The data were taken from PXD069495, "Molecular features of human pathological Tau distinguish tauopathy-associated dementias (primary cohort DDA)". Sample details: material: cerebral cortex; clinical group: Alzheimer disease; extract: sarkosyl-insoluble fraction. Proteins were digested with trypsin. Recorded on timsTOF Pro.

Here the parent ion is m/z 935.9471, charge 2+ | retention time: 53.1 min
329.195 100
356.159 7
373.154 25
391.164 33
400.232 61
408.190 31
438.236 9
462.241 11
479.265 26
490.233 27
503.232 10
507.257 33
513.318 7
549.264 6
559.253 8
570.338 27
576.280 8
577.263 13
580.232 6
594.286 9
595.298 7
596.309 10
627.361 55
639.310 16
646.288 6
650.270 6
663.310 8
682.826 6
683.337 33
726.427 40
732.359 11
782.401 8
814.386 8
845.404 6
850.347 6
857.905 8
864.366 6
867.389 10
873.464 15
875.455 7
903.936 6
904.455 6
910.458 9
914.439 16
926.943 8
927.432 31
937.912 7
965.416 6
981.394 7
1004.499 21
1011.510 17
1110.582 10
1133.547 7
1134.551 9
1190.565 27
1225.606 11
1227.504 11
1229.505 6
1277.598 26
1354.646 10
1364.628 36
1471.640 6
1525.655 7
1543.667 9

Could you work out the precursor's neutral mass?
Neutral mass: 1869.880 Da; formula: (m/z − 1.00728) × 2.

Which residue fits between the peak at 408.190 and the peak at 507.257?
The residue matching the gap of 99.067 is valine (V), residue mass 99.068.

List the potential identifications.
R(cit)SYVSSGEMM(ox)VGGLAPGR
Conf.: 90%

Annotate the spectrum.
329.195: y3 | 400.232: y4 | 513.318: y5 | 570.338: y6 | 627.361: y7 | 726.427: y8 | 873.464: y9 | 1004.499: y10 | 1133.547: y11 | 1190.565: y12 | 1277.598: y13 | 639.310: y13^2 | 1364.628: y14 | 682.826: y14^2 | 732.359: y15^2 | 408.190: b3 | 507.257: b4 | 594.286: b5 | 867.389: b8 | 1471.640: b14 | 391.164: b3-NH3 | 490.233: b4-NH3 | 576.280: b5-H2O | 577.263: b5-NH3 | 663.310: b6-H2O | 850.347: b8-NH3 | 981.394: b9-NH3 | 1227.504: b11-NH3 | 1525.655: b15-NH3 | 479.265: a4 | 926.943: parent-H2O^2 | 927.432: parent-NH3^2 | 1134.551: y11 13C

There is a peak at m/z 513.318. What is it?
The signal at m/z 513.318 corresponds to y5, namely the last 5 residues (LAPGR), charge 1+.

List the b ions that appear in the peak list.
b3, b4, b5, b8 and b14.

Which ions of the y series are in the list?
y3, y4, y5, y6, y7, y8, y9, y10, y11, y12, y13, y14 and y15.

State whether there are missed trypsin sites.
Zero.